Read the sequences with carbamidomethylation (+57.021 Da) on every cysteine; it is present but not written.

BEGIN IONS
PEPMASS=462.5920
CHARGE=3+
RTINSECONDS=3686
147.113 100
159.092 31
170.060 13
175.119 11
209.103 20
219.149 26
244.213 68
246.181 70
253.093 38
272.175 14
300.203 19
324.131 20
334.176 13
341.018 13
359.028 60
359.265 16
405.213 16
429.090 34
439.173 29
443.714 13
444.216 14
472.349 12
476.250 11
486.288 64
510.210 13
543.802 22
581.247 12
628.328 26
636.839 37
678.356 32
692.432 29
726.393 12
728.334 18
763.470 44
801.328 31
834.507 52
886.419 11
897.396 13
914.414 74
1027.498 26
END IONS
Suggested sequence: IWDHAAGYLIVK [high]
Modifications: none
Calculated monoisotopic mass: 1384.7503 Da
Precursor mass error: +2.8 ppm
Matched intensity: 66%
Backbone bonds with an ion: 10 of 11
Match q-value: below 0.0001
From protein: 3',5'-bisphosphate nucleotidase (EHI_193350, C4M4T9)
Location: 255-266
Organism: Entamoeba histolytica
Identified fragments: 147.113 [y(1)], 159.092 [imm. W], 209.103 [HA internal], 246.181 [y(2)], 253.093 [DH internal], 272.175 [a(2)], 324.131 [DHA internal], 334.176 [GYL internal], 359.265 [y(3)], 405.213 [AGYL internal], 439.173 [WDH internal], 472.349 [y(4)], 486.288 [y(9)^2+], 510.210 [WDHA internal], 543.802 [y(10)^2+], 628.328 [y(11)-NH3^2+], 636.839 [y(11)^2+], 692.432 [y(6)], 763.470 [y(7)], 834.507 [y(8)], 886.419 [a(8)], 914.414 [b(8)], 1027.498 [b(9)]

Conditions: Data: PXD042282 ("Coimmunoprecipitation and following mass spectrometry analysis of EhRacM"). Species sampled: Entamoeba histolytica HM-1:IMSS. The peptides come from proteins digested with trypsin. Run on Orbitrap Fusion Lumos.